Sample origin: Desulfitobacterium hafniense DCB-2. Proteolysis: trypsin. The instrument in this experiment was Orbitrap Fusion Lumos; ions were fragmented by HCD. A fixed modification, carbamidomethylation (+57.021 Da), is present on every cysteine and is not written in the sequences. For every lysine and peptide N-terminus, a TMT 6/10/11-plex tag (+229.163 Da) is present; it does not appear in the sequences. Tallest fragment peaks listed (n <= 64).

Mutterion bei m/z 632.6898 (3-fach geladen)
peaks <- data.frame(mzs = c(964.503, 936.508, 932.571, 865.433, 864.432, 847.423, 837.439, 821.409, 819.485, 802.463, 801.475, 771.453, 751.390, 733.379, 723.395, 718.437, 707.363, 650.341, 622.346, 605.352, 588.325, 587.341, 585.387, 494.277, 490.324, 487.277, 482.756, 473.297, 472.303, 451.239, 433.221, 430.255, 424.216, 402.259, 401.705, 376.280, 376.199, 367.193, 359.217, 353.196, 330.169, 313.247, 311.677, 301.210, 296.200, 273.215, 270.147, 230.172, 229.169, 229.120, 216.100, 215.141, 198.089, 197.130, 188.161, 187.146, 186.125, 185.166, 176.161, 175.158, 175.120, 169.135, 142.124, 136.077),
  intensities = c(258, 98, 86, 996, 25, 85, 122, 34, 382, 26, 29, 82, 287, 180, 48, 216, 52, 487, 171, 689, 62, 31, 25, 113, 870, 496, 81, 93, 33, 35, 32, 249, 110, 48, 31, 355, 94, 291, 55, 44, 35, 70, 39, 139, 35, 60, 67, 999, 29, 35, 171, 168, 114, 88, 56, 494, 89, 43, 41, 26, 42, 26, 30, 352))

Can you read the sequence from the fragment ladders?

The precursor at m/z 632.6898 with charge 3+ has a neutral mass of 1895.048 Da.

y ladder (C-terminus first), start = water + proton (19.018):
y1 376.280: +357.262 = K(+229.16)
y2 490.324: +114.044 = N
y3 605.352: +115.028 = D
y4 718.437: +113.085 = L/I
y5 819.485: +101.048 = T
y6 932.571: +113.086 = L/I
Going from the last y ion to the whole peptide (MH+): 963.48 = a stretch of undetermined residues

Here is the b series, read from the N-terminus and starting from a proton (1.007):
b1 301.210: +300.203 = A with the terminal +229.16
b2 430.255: +129.045 = E
b3 487.277: +57.022 = G
b4 650.341: +163.064 = Y
b5 751.390: +101.049 = T
b6 865.433: +114.043 = N
b7 964.503: +99.070 = V

Result: AEGYTNVITLDNK, 1895.041 Da (calculated). Note that the steps do not separate L from I.

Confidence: very strong, 99%
Peak annotations:
136.077,immonium Y
187.146,internal IT-CO
197.130,internal IT-H2O
198.089,internal TN-H2O
215.141,internal IT
216.100,internal TN
229.120,internal LD
230.172,intact tag
273.215,a1+
301.210,b1+
330.169,internal TLD
376.280,y1+
402.259,a2+
430.255,b2+
473.297,y2-NH3+
487.277,b3+
490.324,y2+
587.341,y3-H2O+
588.325,y3-NH3+
605.352,y3+
622.346,a4+
650.341,b4+
718.437,y4+
723.395,a5+
733.379,b5-H2O+
751.390,b5+
801.475,y5-H2O+
802.463,y5-NH3+
819.485,y5+
837.439,a6+
847.423,b6-H2O+
865.433,b6+
932.571,y6+
936.508,a7+
964.503,b7+